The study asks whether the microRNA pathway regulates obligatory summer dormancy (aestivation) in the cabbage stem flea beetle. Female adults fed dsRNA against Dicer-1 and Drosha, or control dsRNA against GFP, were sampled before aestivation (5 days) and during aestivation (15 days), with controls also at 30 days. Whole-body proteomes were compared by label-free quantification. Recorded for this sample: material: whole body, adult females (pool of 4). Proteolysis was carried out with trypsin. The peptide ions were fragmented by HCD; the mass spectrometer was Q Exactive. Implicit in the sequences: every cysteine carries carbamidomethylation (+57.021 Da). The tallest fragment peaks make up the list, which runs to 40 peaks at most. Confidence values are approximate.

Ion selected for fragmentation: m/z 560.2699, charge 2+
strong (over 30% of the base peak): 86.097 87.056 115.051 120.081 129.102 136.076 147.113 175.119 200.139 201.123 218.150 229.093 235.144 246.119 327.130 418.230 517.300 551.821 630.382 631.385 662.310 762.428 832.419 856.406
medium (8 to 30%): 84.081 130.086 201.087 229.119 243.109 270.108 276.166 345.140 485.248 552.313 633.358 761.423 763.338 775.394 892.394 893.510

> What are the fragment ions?
86.10: Imm-L/I, 175.12: y(1), 201.09: b(2), 270.11: b(3)-H2O, 327.13: b(4)-H2O, 345.14: b(4), 662.31: y(5), 775.39: y(6), 832.42: y(7)

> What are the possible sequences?
[+42.0106]-ASSGITQEER
Conf.: firm, 99%

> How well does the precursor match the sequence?
Theoretical m/z 560.2675; mass error +4.3 ppm.

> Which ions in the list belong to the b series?
b2 and b4.